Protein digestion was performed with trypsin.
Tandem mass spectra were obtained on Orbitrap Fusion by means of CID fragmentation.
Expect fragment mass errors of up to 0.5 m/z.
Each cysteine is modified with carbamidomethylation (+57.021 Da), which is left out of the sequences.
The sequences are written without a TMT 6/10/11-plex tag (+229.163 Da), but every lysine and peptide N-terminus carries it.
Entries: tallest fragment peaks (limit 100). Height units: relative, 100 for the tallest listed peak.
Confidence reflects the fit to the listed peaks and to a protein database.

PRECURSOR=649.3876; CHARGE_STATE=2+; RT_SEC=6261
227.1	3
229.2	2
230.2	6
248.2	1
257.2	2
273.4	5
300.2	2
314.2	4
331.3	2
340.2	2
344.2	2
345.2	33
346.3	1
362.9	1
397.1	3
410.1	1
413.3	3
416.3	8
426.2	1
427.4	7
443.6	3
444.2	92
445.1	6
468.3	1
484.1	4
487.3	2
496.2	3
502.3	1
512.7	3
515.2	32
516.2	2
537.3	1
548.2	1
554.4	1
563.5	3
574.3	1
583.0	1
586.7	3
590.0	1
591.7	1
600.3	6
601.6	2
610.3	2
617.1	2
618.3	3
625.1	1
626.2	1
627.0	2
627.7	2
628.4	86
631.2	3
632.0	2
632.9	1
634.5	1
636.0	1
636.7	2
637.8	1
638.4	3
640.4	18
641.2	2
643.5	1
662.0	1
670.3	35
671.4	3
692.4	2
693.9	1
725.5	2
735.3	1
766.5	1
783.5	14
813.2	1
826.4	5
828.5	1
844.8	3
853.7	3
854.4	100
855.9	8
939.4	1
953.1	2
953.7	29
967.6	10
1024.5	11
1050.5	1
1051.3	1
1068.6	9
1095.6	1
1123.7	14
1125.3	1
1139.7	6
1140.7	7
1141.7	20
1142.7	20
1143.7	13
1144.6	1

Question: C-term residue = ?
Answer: Arginine (R)

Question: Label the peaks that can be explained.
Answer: 854.4: y8, 444.2: y4 or b2, 628.4: b4, 670.3: y6, 345.2: b1, 515.2: b3, 953.7: y9, 640.4: parent-H2O²⁺, 783.5: y7, 1123.7: b9, 1024.5: b8, 967.6: b7, 416.3: a2, 600.3: a4, 314.2: y3-NH3, 671.4: y6 13C, 516.2: b3 13C

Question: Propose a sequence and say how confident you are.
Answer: DVALPELGVR, probability 99%

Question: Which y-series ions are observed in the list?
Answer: y6, y7, y8 and y9.